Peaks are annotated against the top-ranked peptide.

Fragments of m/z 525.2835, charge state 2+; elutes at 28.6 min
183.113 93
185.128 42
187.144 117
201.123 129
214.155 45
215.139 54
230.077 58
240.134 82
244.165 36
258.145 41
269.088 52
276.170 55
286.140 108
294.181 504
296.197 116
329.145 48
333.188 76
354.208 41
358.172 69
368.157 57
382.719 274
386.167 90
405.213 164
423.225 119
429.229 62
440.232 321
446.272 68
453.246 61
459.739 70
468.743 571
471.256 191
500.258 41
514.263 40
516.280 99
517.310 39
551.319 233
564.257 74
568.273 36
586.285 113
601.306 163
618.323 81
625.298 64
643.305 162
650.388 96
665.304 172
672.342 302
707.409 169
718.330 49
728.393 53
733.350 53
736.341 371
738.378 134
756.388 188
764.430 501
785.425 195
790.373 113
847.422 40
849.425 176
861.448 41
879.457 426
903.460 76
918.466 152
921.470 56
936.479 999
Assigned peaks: 230.077 internal-GDG, 258.145 a3, 276.170 y2-H2O, 286.140 b3, 294.181 y2, 329.145 internal-DGGV, 354.208 y6++, 382.719 y7++, 405.213 y3-H2O, 423.225 y3, 440.232 y8++, 459.739 y9-H2O++, 468.743 y9++, 516.280 precursor-H2O++, 551.319 y4, 650.388 y5, 707.409 y6, 738.378 b8-H2O, 756.388 b8, 764.430 y7, 861.448 y8-H2O, 879.457 y8, 903.460 b9, 918.466 y9-H2O, 936.479 y9
First choice: LGDGGVKEFK
Chance of being right: 99%
Mods: none
Molecular formula: C47H76N12O15
Species: Chlorobaculum tepidum
Observed mass: 1048.552 Da
Order not shown by the fragments: none
Further peaks fit a co-eluting peptide: GSIADKGVTNNAIASR, charge 3, m/z 525.28; its peaks: 333.188 y3, 446.272 y4, 517.310 y5, 728.393 b8

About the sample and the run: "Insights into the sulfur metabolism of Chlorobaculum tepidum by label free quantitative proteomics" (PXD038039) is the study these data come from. The sample was obtained from Chlorobaculum tepidum TLS. Sample details: material: extracellular sulfur globules; time: 40 hours post incubation. Protease: trypsin. The technique used to fragment the peptides was HCD.